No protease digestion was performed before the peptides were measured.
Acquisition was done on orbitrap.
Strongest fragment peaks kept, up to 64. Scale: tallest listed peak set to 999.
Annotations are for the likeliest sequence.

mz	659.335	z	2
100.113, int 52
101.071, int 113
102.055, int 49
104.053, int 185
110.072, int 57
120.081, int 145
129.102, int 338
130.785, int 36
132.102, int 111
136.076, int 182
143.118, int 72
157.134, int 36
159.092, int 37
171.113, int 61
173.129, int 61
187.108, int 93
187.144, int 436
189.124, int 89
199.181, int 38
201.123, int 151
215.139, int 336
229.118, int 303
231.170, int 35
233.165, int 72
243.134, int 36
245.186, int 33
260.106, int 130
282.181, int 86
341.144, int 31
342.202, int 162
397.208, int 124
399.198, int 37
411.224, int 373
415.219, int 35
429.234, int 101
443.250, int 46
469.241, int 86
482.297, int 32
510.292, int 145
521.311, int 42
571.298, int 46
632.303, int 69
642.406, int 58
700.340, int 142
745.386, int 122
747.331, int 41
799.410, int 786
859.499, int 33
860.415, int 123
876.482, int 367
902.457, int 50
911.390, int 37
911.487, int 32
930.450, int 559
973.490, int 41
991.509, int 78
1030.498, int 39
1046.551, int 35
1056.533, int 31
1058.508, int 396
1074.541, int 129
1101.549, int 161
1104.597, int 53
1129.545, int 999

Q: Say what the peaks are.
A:
* 189.124 = y_2 +VA
* 571.298 = b_4
* 700.340 = b_5 +E
* 799.410 = b_6 +V
* 930.450 = b_7 +M
* 1058.508 = b_8 +Q
* 1129.545 = b_9 +A
* 171.113 = y_2-H2O
* 902.457 = a_7
* 1101.549 = a_9
* 101.071 = immonium Q
* 102.055 = immonium E
* 104.053 = immonium M
* 159.092 = immonium W

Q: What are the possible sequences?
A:
1. RLWDEVMQAVA, very strong
Probable second peptide in the scan: TLLDPNEKYLL, 2+, precursor 659.87. Ions: y_1 132.102, b_2 215.139, y_2 245.186, b_4 443.250, y_7 876.482, b_8 911.487, y_8 991.509, b_9 1074.541, y_9 1104.597